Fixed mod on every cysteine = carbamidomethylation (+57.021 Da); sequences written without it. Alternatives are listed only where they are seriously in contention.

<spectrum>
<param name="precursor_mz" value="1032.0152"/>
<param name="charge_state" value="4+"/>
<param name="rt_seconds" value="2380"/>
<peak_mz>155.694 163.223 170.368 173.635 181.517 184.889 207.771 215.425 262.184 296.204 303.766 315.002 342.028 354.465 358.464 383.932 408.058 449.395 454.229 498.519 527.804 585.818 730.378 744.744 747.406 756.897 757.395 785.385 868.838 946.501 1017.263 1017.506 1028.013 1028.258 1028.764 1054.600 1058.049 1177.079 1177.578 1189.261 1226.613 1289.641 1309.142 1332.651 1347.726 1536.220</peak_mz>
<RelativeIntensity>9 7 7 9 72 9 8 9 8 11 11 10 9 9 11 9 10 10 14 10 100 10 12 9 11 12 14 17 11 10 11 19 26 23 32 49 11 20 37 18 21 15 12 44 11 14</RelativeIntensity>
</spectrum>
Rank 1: KMTTTALQAMANAKPDVPLQDICDNLDDPRDVEIVAR
Confidence: low
Alternative assignments: none found
Neutral mass: 4124.032 Da
Assigned peaks: 1054.600 y9 | 527.804 y9++ | 1177.079 y20++ | 1226.613 y21++ | 1332.651 y23++ | 747.406 b7 | 946.501 b9 | 1536.220 b28++ | 730.378 b7-NH3 | 454.229 PLQD internal | 1177.578 y20++ isotope

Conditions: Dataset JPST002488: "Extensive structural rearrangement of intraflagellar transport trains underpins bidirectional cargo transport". The sample material stems from Chlamydomonas reinhardtii. Experimental condition: strain: CC-4422 (dhc1b-3, mt+); genotype: dhc1b-3 temperature-sensitive dynein-2 heavy chain mutant; material: cilia; treatment: 34 °C for 10 hours, in situ DSSO cross-linking; medium: Tris-acetate-phosphate (TAP); extract: DSSO cross-linked peptides, size exclusion chromatography fraction; fraction: SEC B2. The proteins underwent trypsin digestion. The experiment used Orbitrap Eclipse as its mass spectrometer.